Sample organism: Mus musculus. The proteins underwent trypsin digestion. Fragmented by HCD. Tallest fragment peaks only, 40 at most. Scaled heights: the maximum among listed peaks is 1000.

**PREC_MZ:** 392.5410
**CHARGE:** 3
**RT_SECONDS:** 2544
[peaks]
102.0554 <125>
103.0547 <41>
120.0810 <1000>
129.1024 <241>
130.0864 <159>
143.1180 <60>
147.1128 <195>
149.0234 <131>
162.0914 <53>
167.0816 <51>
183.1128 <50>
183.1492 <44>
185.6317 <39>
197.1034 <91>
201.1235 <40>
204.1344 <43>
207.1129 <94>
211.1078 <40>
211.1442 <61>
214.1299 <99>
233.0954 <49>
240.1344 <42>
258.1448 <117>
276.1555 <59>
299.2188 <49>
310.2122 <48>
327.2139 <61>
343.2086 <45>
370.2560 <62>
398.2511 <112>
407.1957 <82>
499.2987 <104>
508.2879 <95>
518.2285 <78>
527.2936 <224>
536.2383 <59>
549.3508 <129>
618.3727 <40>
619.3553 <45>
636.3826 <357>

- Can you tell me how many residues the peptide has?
  10 residues long.

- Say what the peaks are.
  - y1-H2O, 129.1024
- b5, 527.2936
- y1, 147.1128
- y1-NH3, 130.0864
- imm. E, 102.0554
- y2-H2O, 258.1448
- b4, 398.2511
- a5, 499.2987
- b2, 214.1299
- b2-NH3, 197.1034
- y3, 407.1957
- y4-H2O, 518.2285
- a4, 370.2560
- b3, 327.2139
- y2, 276.1555
- y4, 536.2383
- a3, 299.2188

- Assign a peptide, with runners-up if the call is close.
  GRIAELEMEK (almost certain)

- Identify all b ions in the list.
  b2, b3, b4 and b5.

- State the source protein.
  Golgb1 protein (Golgb1, B2RWW2), residues 1835 to 1844.

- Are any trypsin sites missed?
  Cleavage was missed after R2, for a total of 1.